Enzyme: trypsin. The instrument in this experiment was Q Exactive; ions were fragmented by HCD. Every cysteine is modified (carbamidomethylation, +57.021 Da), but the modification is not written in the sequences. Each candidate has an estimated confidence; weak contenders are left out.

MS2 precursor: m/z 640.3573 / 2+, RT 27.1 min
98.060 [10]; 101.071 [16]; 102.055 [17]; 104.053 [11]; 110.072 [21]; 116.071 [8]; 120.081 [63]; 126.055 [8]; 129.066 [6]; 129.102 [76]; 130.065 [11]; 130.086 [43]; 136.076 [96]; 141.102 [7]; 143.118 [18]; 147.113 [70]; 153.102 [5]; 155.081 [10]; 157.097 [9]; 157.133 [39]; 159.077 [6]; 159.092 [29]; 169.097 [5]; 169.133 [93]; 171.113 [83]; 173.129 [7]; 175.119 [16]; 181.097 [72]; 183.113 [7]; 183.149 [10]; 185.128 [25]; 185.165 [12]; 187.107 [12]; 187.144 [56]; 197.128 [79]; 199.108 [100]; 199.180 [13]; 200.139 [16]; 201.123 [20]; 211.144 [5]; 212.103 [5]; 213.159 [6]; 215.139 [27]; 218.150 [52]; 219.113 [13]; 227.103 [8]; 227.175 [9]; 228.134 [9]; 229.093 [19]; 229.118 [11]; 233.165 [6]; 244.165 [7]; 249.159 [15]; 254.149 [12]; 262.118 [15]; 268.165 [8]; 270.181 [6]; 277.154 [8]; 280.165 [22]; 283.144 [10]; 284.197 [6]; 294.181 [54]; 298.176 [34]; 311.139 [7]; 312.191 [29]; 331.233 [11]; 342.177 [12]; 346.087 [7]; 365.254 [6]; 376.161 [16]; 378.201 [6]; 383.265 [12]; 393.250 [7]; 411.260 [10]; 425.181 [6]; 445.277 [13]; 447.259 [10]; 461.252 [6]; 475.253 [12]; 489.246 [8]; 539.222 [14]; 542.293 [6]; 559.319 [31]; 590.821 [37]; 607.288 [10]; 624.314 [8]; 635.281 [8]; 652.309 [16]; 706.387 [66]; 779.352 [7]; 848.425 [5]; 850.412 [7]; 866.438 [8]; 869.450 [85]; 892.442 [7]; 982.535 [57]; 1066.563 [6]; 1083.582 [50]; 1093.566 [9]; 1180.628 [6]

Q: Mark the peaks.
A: 147.11 = y1 +K, 218.15 = y2 +A, 331.23 = y3 +I, 445.28 = y4 +N, 559.32 = y5 +N, 280.17 = y5^2, 706.39 = y6 +F, 869.45 = y7 +Y, 982.54 = y8 +L, 1083.58 = y9 +T, 542.29 = y9^2, 1180.63 = y10 +P, 590.82 = y10^2, 197.13 = b2 +VP, 298.18 = b3 +T, 411.26 = b4 +L, 129.10 = y1-H2O, 130.09 = y1-NH3, 200.14 = y2-H2O, 201.12 = y2-NH3, 1066.56 = y9-NH3, 393.25 = b4-H2O, 169.13 = a2, 270.18 = a3, 383.27 = a4, 157.13 = int. IA-CO, 171.11 = int. PT-CO, 181.10 = int. PT-H2O, 185.13 = int. IA, 187.14 = int. TL-CO, 199.11 = int. PT, 215.14 = int. TL, 228.13 = int. NI, 229.09 = int. NN, 249.16 = int. LY-CO, 262.12 = int. FN, 277.15 = int. LY, 283.14 = int. YF-CO, 294.18 = int. PTL-H2O, 311.14 = int. YF, 312.19 = int. PTL, 342.18 = int. NNI, 376.16 = int. FNN, 378.20 = int. TLY, 425.18 = int. YFN, 475.25 = int. PTLY, 489.25 = int. FNNI, 539.22 = int. YFNN, 120.08 = imm. F, 136.08 = imm. Y

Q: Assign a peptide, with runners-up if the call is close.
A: VPTLYFNNIAK
Match confidence: almost certain, 99%
Also possible: nothing close

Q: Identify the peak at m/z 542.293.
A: The m/z 542.293 peak is y9^2, meaning the last 9 residues (TLYFNNIAK), charge 2+.

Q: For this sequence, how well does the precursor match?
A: The calculated m/z equals 640.3559; accordingly, the error equals +2.2 ppm.

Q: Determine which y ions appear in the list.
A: y1, y2, y3, y4, y5, y6, y7, y8, y9 and y10.

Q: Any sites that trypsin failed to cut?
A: The peptide contains none.